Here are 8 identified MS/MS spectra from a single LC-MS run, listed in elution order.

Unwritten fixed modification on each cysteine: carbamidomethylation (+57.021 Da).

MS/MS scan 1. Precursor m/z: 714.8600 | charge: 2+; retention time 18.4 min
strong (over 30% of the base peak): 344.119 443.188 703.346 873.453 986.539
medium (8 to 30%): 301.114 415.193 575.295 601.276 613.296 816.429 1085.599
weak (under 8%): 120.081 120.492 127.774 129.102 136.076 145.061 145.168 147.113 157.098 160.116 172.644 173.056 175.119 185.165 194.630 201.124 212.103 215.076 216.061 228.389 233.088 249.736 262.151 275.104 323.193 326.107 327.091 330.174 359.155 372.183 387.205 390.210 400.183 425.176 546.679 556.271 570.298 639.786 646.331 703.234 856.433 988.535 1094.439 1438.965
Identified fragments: 175.119 [y1+], 262.151 [y2+], 390.210 [y3+], 575.295 [y5+], 646.331 [y6+], 703.346 [y7+], 816.429 [y8+], 873.453 [y9+], 986.539 [y10+], 1085.599 [y11+], 216.061 [b2+], 344.119 [b3+], 443.188 [b4+], 556.271 [b5+], 613.296 [b6+], 856.433 [y9-NH3+], 326.107 [b3-H2O+], 327.091 [b3-NH3+], 425.176 [b4-H2O+], 415.193 [a4+]
Best candidate: [Carbamyl]-N[Deamidated]GQVIGIGAGQQSR [95%]
Chemical formula: C57H97N21O22; Mass error: -4.4 ppm; From protein: Bifunctional purine biosynthesis protein ATIC (ATIC, P31939); Protein's organism: Homo sapiens; Measured neutral mass: 1427.705 Da

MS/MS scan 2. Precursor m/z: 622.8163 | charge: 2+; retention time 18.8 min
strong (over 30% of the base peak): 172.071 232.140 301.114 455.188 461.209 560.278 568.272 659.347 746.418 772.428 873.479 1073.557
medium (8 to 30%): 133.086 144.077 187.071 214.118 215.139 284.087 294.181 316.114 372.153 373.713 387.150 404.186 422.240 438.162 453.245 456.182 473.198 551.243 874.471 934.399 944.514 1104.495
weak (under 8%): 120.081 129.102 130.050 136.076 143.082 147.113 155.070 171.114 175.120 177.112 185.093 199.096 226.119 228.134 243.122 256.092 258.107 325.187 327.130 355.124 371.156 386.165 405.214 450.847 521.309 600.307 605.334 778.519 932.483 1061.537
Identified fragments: 175.120 [y1+], 232.140 [y2+], 404.186 [y4+], 461.209 [y5+], 560.278 [y6+], 659.347 [y7+], 772.428 [y8+], 873.479 [y9+], 944.514 [y10+], 1073.557 [y11+], 172.071 [b1+], 301.114 [b2+], 372.153 [b3+], 473.198 [b4+], 284.087 [b2-NH3+], 355.124 [b3-NH3+], 455.188 [b4-H2O+], 568.272 [b5-H2O+], 144.077 [a1+], 214.118 [int(VGG)], 215.139 [int(TL)]
Best candidate: [Carbamyl]-QEATLVVGGDGR [99%]
Chemical formula: C50H85N17O20; Mass error: +1.9 ppm; From protein: Phosphoglucomutase-1 (PGM1, P36871); Protein's organism: Homo sapiens; Measured neutral mass: 1243.618 Da

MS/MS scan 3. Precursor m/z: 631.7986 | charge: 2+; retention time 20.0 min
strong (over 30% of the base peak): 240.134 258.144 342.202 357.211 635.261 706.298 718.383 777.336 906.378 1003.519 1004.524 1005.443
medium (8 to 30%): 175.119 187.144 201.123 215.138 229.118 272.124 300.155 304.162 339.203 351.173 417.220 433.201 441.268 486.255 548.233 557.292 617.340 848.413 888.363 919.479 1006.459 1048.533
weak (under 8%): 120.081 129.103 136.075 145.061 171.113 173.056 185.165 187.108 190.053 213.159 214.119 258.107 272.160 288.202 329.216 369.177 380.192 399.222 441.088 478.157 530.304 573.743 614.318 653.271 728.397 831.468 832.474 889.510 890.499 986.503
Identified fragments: 175.119 [y1+], 304.162 [y2+], 433.201 [y3+], 548.233 [y4+], 635.261 [y5+], 706.298 [y6+], 777.336 [y7+], 906.378 [y8+], 1005.443 [y9+], 145.061 [b1+], 258.144 [b2+], 357.211 [b3+], 486.255 [b4+], 557.292 [b5+], 888.363 [y8-H2O+], 240.134 [b2-H2O+], 339.203 [b3-H2O+], 329.216 [a3+], 185.165 [int(IV-CO)], 201.123 [int(VE-CO)], 213.159 [int(IV)], 229.118 [int(VE)], 272.124 [int(EAA)], 300.155 [int(VEA)], 342.202 [int(IVE)]
Best candidate: [Carbamyl]-TIVEAASDEER [99%]
Chemical formula: C50H83N15O23; Mass error: +3.2 ppm; From protein: Histone PARylation factor 1 (HPF1, Q9NWY4); Protein's organism: Homo sapiens; Measured neutral mass: 1261.583 Da

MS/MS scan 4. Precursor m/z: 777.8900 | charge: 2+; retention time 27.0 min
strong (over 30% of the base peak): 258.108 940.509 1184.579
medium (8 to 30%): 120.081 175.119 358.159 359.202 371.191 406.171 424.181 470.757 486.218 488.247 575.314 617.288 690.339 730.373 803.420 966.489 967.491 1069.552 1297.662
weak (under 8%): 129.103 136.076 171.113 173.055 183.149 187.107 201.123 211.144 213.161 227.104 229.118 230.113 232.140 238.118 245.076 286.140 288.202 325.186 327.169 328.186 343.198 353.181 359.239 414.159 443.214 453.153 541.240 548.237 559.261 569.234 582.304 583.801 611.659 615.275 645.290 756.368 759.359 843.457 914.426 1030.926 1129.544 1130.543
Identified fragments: 175.119 [y1+], 359.202 [y3+], 488.247 [y4+], 617.288 [y5+], 730.373 [y6+], 843.457 [y7+], 940.509 [y8+], 470.757 [y8++], 1069.552 [y9+], 1184.579 [y10+], 1297.662 [y11+], 258.108 [b2+], 371.191 [b3+], 486.218 [b4+], 353.181 [b3-H2O+], 230.113 [a2+], 343.198 [a3+], 183.149 [int(PI-CO)], 201.123 [int(ID-CO)], 211.144 [int(PI)], 213.161 [int(VI)], 227.104 [int(EP)], 229.118 [int(ID)], 245.076 [int(DE)], 328.186 [int(VID)], 358.159 [int(IDE)]
Best candidate: [Carbamyl]-DVIDEPIIEEPSR [99%]
Chemical formula: C66H107N17O26; Mass error: +5.2 ppm; From protein: Double-strand-break repair protein rad21 homolog (RAD21, O60216); Protein's organism: Homo sapiens; Measured neutral mass: 1553.765 Da

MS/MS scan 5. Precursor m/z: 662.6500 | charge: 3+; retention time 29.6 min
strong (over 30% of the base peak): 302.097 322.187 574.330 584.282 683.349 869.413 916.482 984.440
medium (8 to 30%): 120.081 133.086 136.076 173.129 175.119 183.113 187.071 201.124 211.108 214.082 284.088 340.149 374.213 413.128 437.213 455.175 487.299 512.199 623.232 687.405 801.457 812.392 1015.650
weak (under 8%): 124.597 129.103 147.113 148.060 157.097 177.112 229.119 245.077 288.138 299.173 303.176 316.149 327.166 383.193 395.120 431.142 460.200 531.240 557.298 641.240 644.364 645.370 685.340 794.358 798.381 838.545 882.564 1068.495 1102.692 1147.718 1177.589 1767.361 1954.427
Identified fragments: 175.119 [y1+], 303.176 [y2+], 374.213 [y3+], 487.299 [y4+], 574.330 [y5+], 687.405 [y6+], 801.457 [y7+], 916.482 [y8+], 1177.589 [y10+], 460.200 [b4+], 531.240 [b5+], 557.298 [y5-NH3+], 869.413 [y15-NH3++], 214.082 [b2-H2O+], 327.166 [b3-H2O+], 316.149 [int(SID)], 120.081 [imm(F)], 136.076 [imm(Y)]
Best candidate: [Carbamyl]-TSIDAYDNFDNISLAQR [99%]
Chemical formula: C84H128N24O32; Mass error: +7.8 ppm; From protein: Clathrin heavy chain 1 (CLTC, Q00610); Protein's organism: Homo sapiens; Measured neutral mass: 1984.928 Da

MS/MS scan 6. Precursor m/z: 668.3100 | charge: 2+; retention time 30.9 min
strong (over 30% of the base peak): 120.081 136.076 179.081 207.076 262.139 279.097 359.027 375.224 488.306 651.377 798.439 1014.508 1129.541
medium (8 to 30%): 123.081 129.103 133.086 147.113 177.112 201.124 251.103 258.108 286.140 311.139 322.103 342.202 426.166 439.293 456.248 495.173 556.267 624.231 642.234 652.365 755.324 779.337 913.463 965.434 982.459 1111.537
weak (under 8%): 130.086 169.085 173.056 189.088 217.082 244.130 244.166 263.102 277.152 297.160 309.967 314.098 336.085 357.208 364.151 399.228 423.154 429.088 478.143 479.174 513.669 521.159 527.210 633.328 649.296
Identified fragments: 147.113 [y1+], 262.139 [y2+], 375.224 [y3+], 488.306 [y4+], 651.377 [y5+], 798.439 [y6+], 913.463 [y7+], 1014.508 [y8+], 1129.541 [y9+], 207.076 [b1+], 322.103 [b2+], 423.154 [b3+], 129.103 [y1-H2O+], 130.086 [y1-NH3+], 244.130 [y2-H2O+], 1111.537 [y9-H2O+], 556.267 [y9-H2O++], 179.081 [a1+], 189.088 [int(DT-CO)], 217.082 [int(DT)], 263.102 [int(DF)], 311.139 [int(FY)], 342.202 [int(ILD)], 364.151 [int(TDF)], 426.166 [int(DFY)], 479.174 [int(DTDF)], 527.210 [int(TDFY)], 120.081 [imm(F)], 136.076 [imm(Y)]
Best candidate: [Carbamyl]-YDTDFYILDK [99%]
Chemical formula: C62H86N12O21; Mass error: +1.8 ppm; From protein: Aspartate--tRNA ligase, cytoplasmic (DARS1, P14868); Protein's organism: Homo sapiens; Measured neutral mass: 1334.605 Da

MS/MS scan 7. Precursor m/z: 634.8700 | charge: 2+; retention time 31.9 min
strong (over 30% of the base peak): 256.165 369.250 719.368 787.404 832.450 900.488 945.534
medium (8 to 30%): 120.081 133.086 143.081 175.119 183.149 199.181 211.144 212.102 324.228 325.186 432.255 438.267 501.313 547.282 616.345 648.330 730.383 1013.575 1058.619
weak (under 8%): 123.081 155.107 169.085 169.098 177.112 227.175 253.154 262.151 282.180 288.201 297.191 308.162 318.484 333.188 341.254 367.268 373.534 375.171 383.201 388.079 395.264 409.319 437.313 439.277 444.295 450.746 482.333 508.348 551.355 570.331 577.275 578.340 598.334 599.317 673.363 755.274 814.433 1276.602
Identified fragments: 175.119 [y1+], 262.151 [y2+], 333.188 [y3+], 432.255 [y4+], 547.282 [y5+], 648.330 [y6+], 719.368 [y7+], 832.450 [y8+], 945.534 [y9+], 1058.619 [y10+], 578.340 [y11++], 814.433 [y8-H2O+], 324.228 [int(PIL)], 437.313 [int(PILI)], 508.348 [int(PILIA)]
Best candidate: [Acetyl]-APILIATDVASR [99%]
Chemical formula: C56H97N15O18; Mass error: +9.3 ppm; Measured neutral mass: 1267.725 Da

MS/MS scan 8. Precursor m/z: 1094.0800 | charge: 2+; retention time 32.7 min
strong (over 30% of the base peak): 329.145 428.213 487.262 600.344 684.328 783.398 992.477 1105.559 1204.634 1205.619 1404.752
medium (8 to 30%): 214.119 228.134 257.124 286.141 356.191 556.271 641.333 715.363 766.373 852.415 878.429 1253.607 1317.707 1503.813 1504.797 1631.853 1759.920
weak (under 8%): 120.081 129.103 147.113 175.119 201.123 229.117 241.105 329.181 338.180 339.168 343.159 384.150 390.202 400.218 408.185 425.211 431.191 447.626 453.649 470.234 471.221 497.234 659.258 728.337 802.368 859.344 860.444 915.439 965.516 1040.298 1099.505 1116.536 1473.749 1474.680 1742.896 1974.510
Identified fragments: 175.119 [y1+], 487.262 [y4+], 600.344 [y5+], 715.363 [y6+], 878.429 [y7+], 992.477 [y8+], 1105.559 [y9+], 1204.634 [y10+], 1317.707 [y11+], 1404.752 [y12+], 1503.813 [y13+], 1631.853 [y14+], 1759.920 [y15+], 214.119 [b2+], 329.145 [b3+], 428.213 [b4+], 556.271 [b5+], 684.328 [b6+], 783.398 [b7+], 470.234 [y4-NH3+], 1742.896 [y15-NH3+], 766.373 [b7-NH3+], 852.415 [b8-H2O+], 400.218 [a4+], 201.123 [int(SL)], 228.134 [int(VQ)], 229.117 [int(ID)], 257.124 [int(QQ)], 343.159 [int(DVQ)], 356.191 [int(VQQ)], 471.221 [int(DVQQ)]
Best candidate: [Carbamyl]-GIDVQQVSLVINYDLPTNR [99%]
Chemical formula: C95H155N27O32; Mass error: +5.6 ppm; Measured neutral mass: 2186.145 Da

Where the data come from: Source organism: Homo sapiens. Sample details: run type: fraction series; strain: HEK293; material: cells; fraction: 02. Digestion: trypsin. Frag. method: HCD.